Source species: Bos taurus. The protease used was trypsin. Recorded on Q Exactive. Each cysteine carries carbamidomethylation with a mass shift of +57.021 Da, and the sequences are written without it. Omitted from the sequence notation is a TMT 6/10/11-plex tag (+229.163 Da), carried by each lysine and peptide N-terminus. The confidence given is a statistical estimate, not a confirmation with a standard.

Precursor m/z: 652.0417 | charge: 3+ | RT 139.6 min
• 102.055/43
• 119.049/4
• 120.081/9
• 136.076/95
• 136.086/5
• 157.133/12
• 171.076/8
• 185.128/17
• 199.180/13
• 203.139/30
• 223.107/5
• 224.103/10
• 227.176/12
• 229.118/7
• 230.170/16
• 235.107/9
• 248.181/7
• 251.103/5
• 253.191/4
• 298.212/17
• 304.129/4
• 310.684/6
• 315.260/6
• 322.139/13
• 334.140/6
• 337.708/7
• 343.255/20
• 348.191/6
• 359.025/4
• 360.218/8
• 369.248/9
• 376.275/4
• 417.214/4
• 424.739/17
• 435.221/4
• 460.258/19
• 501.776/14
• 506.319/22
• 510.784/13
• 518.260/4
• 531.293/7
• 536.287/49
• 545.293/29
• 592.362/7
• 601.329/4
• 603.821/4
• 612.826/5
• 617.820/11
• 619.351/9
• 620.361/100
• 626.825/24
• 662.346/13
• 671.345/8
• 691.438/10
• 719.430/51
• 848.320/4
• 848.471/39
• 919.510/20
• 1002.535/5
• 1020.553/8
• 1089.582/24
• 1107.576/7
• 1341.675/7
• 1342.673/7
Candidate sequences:
  LYNVEATSYALLALLA: very high
PTMs: only the fixed ones
Molecular formula: C89[13C]4H149N18[15N]O26
Calculated monoisotopic mass: 1953.1026 Da
Error: +0.4 ppm
Explained intensity: 63%
Backbone bonds with an ion: 8 of 15
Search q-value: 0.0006
Observed mass: 1953.103 Da
Order not fixed by the main ion series: S8-L14, L15-A16
Matched peaks: 102.055 Imm-E | 136.076 Imm-Y | 185.128 y2-H2O | 199.180 int LL-CO | 203.139 y2 | 223.107 int SY-CO | 227.176 int LL | 229.118 int VE | 230.170 cleaved tag | 235.107 int YA | 251.103 int SY | 298.212 y3-H2O | 304.129 int SYA-H2O | 315.260 a1 | 322.139 int SYA | 343.255 b1 | 348.191 int YAL | 369.248 y4-H2O | 435.221 int SYAL | 506.319 b2 | 592.362 a3 | 620.361 b3 | 691.438 a4 | 719.430 b4 | 848.471 b5 | 919.510 b6 | 1020.553 b7 | 1089.582 b8-H2O